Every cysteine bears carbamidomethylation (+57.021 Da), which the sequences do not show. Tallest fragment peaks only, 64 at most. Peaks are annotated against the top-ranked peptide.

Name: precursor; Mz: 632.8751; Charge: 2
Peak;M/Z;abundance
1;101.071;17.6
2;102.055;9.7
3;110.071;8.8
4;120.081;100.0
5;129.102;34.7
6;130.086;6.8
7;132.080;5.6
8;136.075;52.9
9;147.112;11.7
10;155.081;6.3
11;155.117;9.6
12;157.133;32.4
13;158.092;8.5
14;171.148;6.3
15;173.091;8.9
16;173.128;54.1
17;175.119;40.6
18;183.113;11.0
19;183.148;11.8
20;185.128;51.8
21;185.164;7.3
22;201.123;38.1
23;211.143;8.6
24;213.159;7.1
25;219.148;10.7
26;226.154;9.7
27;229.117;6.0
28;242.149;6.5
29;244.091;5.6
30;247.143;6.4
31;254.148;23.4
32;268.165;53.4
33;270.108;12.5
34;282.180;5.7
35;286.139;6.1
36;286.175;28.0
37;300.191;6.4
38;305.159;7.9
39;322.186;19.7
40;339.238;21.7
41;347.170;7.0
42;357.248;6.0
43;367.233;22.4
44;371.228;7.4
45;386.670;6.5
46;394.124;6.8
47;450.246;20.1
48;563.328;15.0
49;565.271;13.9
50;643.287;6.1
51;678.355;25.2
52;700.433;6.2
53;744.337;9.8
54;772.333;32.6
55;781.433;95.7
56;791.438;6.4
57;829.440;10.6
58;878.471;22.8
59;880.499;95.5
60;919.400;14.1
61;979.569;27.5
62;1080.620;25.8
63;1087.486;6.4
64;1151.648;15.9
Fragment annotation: 175.119 -> y1, 322.186 -> y2, 563.328 -> y4, 781.433 -> y6, 880.499 -> y7, 979.569 -> y8, 1080.620 -> y9, 1151.648 -> y10, 185.128 -> b2, 286.175 -> b3, 158.092 -> y1-NH3, 305.159 -> y2-NH3, 268.165 -> b3-H2O, 367.233 -> b4-H2O, 157.133 -> a2, 155.081 -> AT-H2O internal, 173.091 -> AT internal, 173.128 -> TV-CO internal, 183.113 -> TV-H2O internal, 201.123 -> TV internal, 219.148 -> VF-CO internal, 242.149 -> QL internal, 247.143 -> VF internal, 282.180 -> TVV-H2O internal, 300.191 -> TVV internal, 347.170 -> FAQ internal, 371.228 -> ATVV internal, 101.071 -> imm Q, 120.081 -> imm F
Matches:
1. IATVVFAQLFR (0.99)
Modified residues: none
Monoisotopic mass: 1263.7339 Da
Matched intensity: 64%
Backbone bonds with an ion: 8 of 10
Protein's organism: Phaeodactylum tricornutum
Precursor neutral mass: 1263.736 Da
Residues whose order the peaks leave open: F6-A7, Q8-L9

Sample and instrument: Source organism: Phaeodactylum tricornutum. Sample conditions: material: cells. The digestion used trypsin. MS instrument: Q Exactive Plus.